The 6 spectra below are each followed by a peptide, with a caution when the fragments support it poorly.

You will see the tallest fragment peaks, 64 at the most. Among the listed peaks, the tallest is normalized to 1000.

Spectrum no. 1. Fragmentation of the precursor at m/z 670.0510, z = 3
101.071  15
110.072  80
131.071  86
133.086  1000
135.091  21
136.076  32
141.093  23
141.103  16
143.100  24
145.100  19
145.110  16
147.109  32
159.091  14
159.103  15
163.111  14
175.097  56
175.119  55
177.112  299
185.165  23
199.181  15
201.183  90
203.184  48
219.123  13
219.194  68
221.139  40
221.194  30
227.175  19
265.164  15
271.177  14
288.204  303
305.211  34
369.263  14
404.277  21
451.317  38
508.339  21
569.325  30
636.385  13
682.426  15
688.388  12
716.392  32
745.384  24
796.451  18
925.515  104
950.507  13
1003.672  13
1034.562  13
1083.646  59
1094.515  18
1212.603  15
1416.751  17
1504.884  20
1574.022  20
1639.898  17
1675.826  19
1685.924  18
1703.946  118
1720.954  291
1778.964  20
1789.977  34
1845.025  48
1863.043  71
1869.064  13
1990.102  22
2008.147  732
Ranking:
- LVREIAQDFK(itraq8)TDLR, 80%
- other, 20%
Observed mass: 2007.131 Da
Peaks accounted for: 2008.147 = precursor, 288.204 = y2, 1720.954 = b12, 925.515 = b8, 1083.646 = y6, 175.119 = y1, 305.211 = intact tag, 185.165 = a2, 1778.964 = y12-NH3, 1504.884 = b10, 796.451 = int(DFK(itraq8)T), 1639.898 = y11, 101.071 = Imm-Q, 682.426 = b6, 271.177 = y2-NH3, 369.263 = b3

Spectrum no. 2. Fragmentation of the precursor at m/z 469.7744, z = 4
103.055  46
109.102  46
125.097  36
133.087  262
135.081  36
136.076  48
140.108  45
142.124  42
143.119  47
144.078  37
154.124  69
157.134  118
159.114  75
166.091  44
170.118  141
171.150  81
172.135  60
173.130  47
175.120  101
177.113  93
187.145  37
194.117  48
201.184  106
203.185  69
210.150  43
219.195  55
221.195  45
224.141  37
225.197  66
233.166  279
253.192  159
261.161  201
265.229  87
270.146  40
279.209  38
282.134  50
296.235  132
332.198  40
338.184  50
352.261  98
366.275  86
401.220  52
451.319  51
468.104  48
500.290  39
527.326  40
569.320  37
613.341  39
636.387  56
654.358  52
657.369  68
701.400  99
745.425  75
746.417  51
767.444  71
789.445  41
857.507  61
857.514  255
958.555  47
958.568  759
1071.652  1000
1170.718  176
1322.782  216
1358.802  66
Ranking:
- FLASVSTVLTSK(itraq8)YR, 99%
Modifications: an iTRAQ 8-plex tag on K12
Calculated monoisotopic mass: 1875.0773 Da
Organism: Homo sapiens
Observed mass: 1875.068 Da
Order taken from the database: F1-L2, S4-V5, S11-K12
Peaks accounted for: 1071.652 = y6, 958.568 = y5, 233.166 = a2, 857.514 = y4, 261.161 = b2, 1170.718 = y7, 175.120 = y1, 1358.802 = y9, 636.387 = y8²⁺, 401.220 = b4-H2O, 338.184 = y2, 136.076 = Imm-Y, 527.326 = y6-H2O²⁺, 332.198 = b3, 500.290 = b5-H2O

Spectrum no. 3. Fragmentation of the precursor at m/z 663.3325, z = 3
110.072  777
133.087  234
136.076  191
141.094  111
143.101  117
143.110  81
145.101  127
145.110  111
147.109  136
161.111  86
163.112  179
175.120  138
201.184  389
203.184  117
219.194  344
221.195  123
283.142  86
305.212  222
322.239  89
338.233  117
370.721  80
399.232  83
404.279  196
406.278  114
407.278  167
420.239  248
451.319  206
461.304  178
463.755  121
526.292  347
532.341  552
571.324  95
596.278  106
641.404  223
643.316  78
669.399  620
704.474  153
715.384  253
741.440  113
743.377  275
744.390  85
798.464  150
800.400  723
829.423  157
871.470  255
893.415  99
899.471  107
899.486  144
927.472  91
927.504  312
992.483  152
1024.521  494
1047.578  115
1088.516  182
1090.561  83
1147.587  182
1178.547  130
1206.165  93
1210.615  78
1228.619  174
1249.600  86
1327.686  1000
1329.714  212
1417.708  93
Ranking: not identified
Observed mass: 1986.976 Da

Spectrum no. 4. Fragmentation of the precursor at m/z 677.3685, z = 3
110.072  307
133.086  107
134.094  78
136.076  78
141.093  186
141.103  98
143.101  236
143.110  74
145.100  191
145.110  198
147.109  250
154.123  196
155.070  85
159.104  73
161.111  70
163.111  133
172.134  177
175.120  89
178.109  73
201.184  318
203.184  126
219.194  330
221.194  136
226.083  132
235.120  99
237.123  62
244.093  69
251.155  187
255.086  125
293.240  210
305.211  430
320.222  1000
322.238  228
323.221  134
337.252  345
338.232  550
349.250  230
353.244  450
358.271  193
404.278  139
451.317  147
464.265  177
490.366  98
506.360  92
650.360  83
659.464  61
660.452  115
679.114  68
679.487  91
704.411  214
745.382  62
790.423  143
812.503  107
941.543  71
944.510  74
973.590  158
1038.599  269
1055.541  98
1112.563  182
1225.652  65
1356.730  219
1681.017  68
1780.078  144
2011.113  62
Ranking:
- (itraq8)-VEAADHQGIVPAVYVR isolated at M+2, 45%
- other, 55%
Observed mass: 2029.084 Da (M+2 peak)
Peaks accounted for: 305.211 = intact tag, 110.072 = Imm-H, 704.411 = y6, 1112.563 = b8, 973.590 = y9, 790.423 = b5, 404.278 = b1, 1055.541 = b7, 175.120 = y1, 136.076 = Imm-Y, 1225.652 = b9

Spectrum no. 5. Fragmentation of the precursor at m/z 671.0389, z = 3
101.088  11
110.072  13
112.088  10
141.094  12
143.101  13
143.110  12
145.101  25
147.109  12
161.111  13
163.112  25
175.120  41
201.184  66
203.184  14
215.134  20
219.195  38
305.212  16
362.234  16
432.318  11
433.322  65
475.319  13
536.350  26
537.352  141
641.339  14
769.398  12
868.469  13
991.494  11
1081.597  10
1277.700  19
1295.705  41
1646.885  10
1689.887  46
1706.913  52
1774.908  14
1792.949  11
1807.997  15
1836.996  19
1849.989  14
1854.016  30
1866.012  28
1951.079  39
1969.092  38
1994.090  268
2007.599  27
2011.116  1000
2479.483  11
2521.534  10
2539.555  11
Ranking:
- (itraq8)-GLP(ox)GERGRVGAP(ox)GPAGAR, 35%
- other, 65%
Observed mass: 2010.095 Da
Peaks accounted for: 2011.116 = precursor, 175.120 = y1, 1836.996 = b17, 305.212 = intact tag, 362.234 = b1, 641.339 = y7, 475.319 = b2, 868.469 = y10, 769.398 = y9, 1081.597 = y12, 112.088 = Imm-R-NH3

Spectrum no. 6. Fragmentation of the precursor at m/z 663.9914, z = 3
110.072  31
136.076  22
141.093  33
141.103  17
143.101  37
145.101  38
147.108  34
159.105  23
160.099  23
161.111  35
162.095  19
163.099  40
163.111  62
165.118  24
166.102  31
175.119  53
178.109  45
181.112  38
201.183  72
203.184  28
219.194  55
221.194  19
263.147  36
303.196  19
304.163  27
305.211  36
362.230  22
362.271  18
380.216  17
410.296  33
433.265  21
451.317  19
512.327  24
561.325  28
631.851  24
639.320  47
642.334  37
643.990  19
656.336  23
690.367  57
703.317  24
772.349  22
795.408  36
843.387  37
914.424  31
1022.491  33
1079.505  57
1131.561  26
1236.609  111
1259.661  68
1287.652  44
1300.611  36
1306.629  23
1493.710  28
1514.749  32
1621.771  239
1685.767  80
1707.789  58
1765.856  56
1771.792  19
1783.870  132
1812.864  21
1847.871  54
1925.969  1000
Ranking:
- (itraq8)-GAAGEP(ox)GRDGVP(ox)GGP(ox)GMR, 35%
- other, 65%
Observed mass: 1988.952 Da
Peaks accounted for: 1259.661 = a11, 690.367 = b5, 175.119 = y1, 1287.652 = b11, 305.211 = intact tag, 1300.611 = y13, 1514.749 = b14, 561.325 = b4, 1131.561 = b9, 703.317 = y7, 362.230 = b1, 433.265 = b2

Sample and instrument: This one is from Homo sapiens. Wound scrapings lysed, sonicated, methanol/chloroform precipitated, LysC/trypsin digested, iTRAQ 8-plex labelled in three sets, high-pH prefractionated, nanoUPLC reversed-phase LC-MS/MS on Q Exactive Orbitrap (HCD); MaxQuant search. The proteins had been digested by trypsin. Mass spectrometer used: Q Exactive. Note that fragments of known charge are reported as if singly charged.